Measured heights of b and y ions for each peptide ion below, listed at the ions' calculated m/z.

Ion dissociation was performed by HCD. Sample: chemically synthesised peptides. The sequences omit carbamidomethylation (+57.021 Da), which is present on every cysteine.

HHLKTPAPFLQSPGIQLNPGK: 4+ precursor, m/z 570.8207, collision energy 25
147.113 6 y1
204.134 5 y2
264.661 1 y5 2+
275.125 10 b2
301.187 42 y3
309.180 2 b5 2+
328.690 9 y6 2+
381.554 7 b10 3+
385.232 11 y7 2+
388.209 3 b3
393.224 5 b7 2+
415.230 22 y4
424.240 7 b11 3+
441.751 2 b8 2+
453.251 8 b12 3+
462.269 100 y9 2+
504.609 7 b14 3+
505.785 13 y10 2+
515.285 23 b9 2+
528.314 42 y5
542.303 3 b15 3+
571.827 91 b10 2+
584.990 2 b16 3+
617.352 2 b5
622.684 4 b17 3+
635.856 38 b11 2+
656.373 65 y6
679.372 64 b12 2+
748.417 8 y14 2+
756.410 91 b14 2+
769.457 8 y7
785.442 5 b7
812.952 17 b15 2+
826.478 16 y8
876.981 8 b16 2+
923.531 21 y9
1010.563 5 y10

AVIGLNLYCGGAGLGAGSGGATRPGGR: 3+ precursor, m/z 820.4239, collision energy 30
171.113 26 b2
175.119 6 y1
284.197 8 b3
322.185 1 y6 2+
341.218 24 b4
386.215 7 y4
454.302 5 b5
486.752 2 y11 2+
522.271 1 y12 2+
550.781 6 y13 2+
568.345 6 b6
607.323 3 y14 2+
635.834 11 y15 2+
671.353 4 y16 2+
681.429 5 b7
699.863 8 y17 2+
728.374 32 y18 2+
808.390 73 y19 2+
828.443 1 y9
889.921 100 y20 2+
946.463 38 y21 2+
1003.485 65 y22 2+
1060.027 11 y23 2+
1088.537 55 y24 2+
1100.556 2 y13
1145.079 19 y25 2+

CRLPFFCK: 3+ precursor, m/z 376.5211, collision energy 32
147.113 40 y1
159.073 7 b2 2+
215.615 8 b3 2+
307.143 50 y2
317.139 67 b2
430.223 100 b3
454.212 39 y3
601.280 12 y4
674.344 7 b5

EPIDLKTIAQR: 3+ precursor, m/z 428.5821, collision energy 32
175.119 31 y1
187.611 2 y3 2+
227.103 1 b2
244.153 2 y4 2+
294.677 1 y5 2+
303.178 17 y2
358.724 34 y6 2+
374.215 100 y3
415.266 22 y7 2+
455.766 1 b8 2+
472.780 35 y8 2+
487.299 42 y4
529.322 14 y9 2+
577.848 2 y10 2+
588.346 77 y5
716.441 15 y6
829.525 3 y7
944.552 2 y8

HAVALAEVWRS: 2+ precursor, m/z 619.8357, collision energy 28
106.050 1 y1
209.103 100 b2
262.151 2 y2
308.172 31 b3
379.209 18 b4
448.230 4 y3
492.293 13 b5
547.299 8 y4
563.330 6 b6
567.314 10 b10 2+
676.341 9 y5
692.373 4 b7
747.378 23 y6
791.441 3 b8
860.462 18 y7
931.500 47 y8
977.520 1 b9
1030.568 73 y9
1101.605 29 y10

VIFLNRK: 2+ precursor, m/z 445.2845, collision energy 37
147.113 2 y1
213.160 16 b2
265.674 2 y4 2+
303.214 3 y2
339.208 9 y5 2+
360.228 1 b3
395.750 2 y6 2+
417.257 18 y3
530.341 35 y4
677.409 100 y5
790.493 12 y6